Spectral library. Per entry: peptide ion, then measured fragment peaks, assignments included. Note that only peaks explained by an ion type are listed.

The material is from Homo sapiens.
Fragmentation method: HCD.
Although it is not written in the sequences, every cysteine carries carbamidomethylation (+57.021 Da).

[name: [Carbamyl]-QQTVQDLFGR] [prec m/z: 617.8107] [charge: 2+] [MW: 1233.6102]
#m/z  Abund  label
144.077  149  a1
172.072  376  b1
173.128  240  internal TV-CO
175.119  227  y1
183.113  87  internal TV-H2O
200.139  496  internal VQ-CO
201.123  170  internal TV
212.103  93  internal QT-H2O
228.134  195  internal VQ
230.113  184  internal QT
232.140  207  y2
244.092  85  internal QD
283.104  131  b2-NH3
300.129  118  b2
379.208  269  y3
383.167  207  b3-H2O
401.177  90  b3
482.235  100  b4-H2O
492.294  398  y4
607.323  383  y5
717.369  101  y6-H2O
718.347  163  y6-NH3
735.378  1000  y6
834.447  539  y7
935.495  669  y8
1045.545  98  y9-H2O
1063.552  526  y9
$$$$
P(correct): 0.99

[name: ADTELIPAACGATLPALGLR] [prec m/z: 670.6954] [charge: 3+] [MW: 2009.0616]
#m/z  Abund  label
141.102  76  internal PA-CO
169.097  152  internal PA
175.119  101  y1
187.144  104  internal TL-CO
215.139  73  internal TL
231.096  59  internal TE
240.133  120  internal PAA
313.703  145  y6++
344.181  102  internal TEL
345.224  58  y3
399.149  96  b4-H2O
417.162  95  b4
502.248  76  a5
512.233  88  b5-H2O
528.221  84  internal PAACGA
529.345  68  y5
530.244  222  b5
625.321  71  b6-H2O
626.399  1000  y6
643.326  122  b6
675.371  87  y14-H2O++
684.377  288  y14++
739.486  149  y7
740.382  91  b7
740.917  63  y15++
840.531  287  y8
911.566  67  y9
968.587  246  y10
1128.617  115  y11
1199.648  72  y12
$$$$
P(correct): 0.99

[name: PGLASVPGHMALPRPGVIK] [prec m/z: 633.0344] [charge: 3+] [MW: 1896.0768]
#m/z  Abund  label
110.072  102  imm H
127.088  70  a2
129.103  79  y1-H2O
147.114  78  y1
155.082  413  b2
240.171  27  a3
260.198  32  y2
268.166  266  b3
292.142  68  internal PGH
311.210  76  a4
339.204  199  b4
408.224  70  b5-H2O
408.724  123  b9++
423.182  31  internal PGHM
426.235  85  b5
494.219  73  internal PGHMA
507.295  76  b6-H2O
509.762  25  b11++
510.262  29  b11++ isotope
513.343  27  y5
607.305  116  internal PGHMAL
609.864  153  y11++
638.379  42  y12++
686.899  884  y13++
687.400  1000  y13++ isotope
736.437  119  y14++
766.497  336  y7
779.949  196  y15++
806.957  30  y16-NH3++
815.463  214  y16++
819.460  32  b17++
872.014  91  y17++
879.579  43  y8
900.524  105  y18++
901.020  162  y18++ isotope
950.612  210  y9
1081.651  136  y10
1372.792  142  y13
$$$$
P(correct): 0.99

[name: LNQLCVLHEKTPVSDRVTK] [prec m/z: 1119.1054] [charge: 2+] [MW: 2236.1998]
#m/z  Abund  label
185.164  88  internal VL-CO
213.160  90  internal VL
228.133  128  b2
243.109  209  internal NQ
248.160  96  y2
267.109  84  internal HE
339.163  80  b3-NH3
356.193  808  b3
395.202  110  internal HEK
402.181  78  internal QLC
469.279  220  b4
503.329  727  y4
629.309  76  b5
705.394  103  y6
711.348  92  b6-NH3
728.376  116  b6
841.457  76  b7
884.976  94  y15++
901.512  901  y8
933.005  102  y16-NH3++
978.516  290  b8
996.537  76  y17-H2O++
1002.560  614  y9
1046.064  87  b18++
1107.568  334  b9
1110.111  83  p-H2O++
1110.599  598  p-NH3++
1113.621  86  y10-NH3
1130.652  412  y10
1235.662  115  b10
1236.657  116  b10 isotope
1242.691  71  y11-NH3
1259.705  549  y11
1319.703  95  b11-NH3
1336.706  84  b11
1378.724  99  y12-H2O
1396.753  1000  y12
1509.829  458  y13
1510.830  493  y13 isotope
1608.897  212  y14
1768.905  244  y15
$$$$
P(correct): 0.99

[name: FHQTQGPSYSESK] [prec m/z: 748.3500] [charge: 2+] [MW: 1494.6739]
#m/z  Abund  label
110.072  311  imm H
129.102  98  y1-H2O
147.113  35  y1
230.114  31  internal QT
234.145  190  y2
257.140  178  a2
266.126  77  internal HQ
285.135  1000  b2
345.179  32  y3-H2O
363.189  23  y3
395.178  24  b3-H2O
396.170  30  b3-NH3
413.194  312  b3
450.218  133  y4
495.232  27  internal HQTQ
496.228  69  b4-H2O
514.243  69  b4
597.273  32  y11-H2O++
613.287  28  y5
642.295  40  b5
665.810  68  y12-H2O++
674.811  240  y12++
739.334  28  p-H2O++
739.835  71  p-NH3++
779.339  22  b7-NH3
797.367  136  y7
854.388  317  y8
965.421  125  y9-NH3
982.446  69  y9
1065.480  27  y10-H2O
1083.496  292  y10
1193.553  71  y11-H2O
1194.529  239  y11-NH3
1211.554  273  y11
$$$$
P(correct): 0.99